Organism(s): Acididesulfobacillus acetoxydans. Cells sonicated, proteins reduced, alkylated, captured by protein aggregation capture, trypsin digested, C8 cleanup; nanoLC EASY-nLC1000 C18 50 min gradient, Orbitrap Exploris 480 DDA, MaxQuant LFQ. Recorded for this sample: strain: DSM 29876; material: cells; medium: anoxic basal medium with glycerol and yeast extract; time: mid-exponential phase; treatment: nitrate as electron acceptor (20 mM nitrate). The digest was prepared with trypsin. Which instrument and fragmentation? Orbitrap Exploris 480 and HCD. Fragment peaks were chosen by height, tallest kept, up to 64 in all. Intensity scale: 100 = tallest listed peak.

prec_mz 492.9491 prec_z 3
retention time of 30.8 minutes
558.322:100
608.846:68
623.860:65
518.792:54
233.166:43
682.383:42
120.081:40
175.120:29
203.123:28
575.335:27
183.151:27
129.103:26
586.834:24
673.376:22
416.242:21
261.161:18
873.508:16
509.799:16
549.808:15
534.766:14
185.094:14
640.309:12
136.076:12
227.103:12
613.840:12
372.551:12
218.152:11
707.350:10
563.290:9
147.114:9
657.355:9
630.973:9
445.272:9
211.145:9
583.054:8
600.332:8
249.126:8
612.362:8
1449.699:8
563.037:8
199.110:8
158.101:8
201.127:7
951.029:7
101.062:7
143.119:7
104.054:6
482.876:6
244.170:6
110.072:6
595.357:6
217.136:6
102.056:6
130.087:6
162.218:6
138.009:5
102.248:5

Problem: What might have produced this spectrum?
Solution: IFTPEFLQGLRR - very likely, 90%

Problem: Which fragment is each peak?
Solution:
558.322 → y9 2+
608.846 → y10 2+
233.166 → a2
682.383 → y11 2+
120.081 → imm. F
175.120 → y1
673.376 → y11-H2O 2+
261.161 → b2
509.799 → y8 2+
549.808 → y9-NH3 2+
227.103 → int. PE
372.551 → y9 3+
445.272 → y7 2+
600.332 → y10-NH3 2+
249.126 → int. FT
612.362 → y5-NH3
199.110 → int. TP
102.056 → imm. E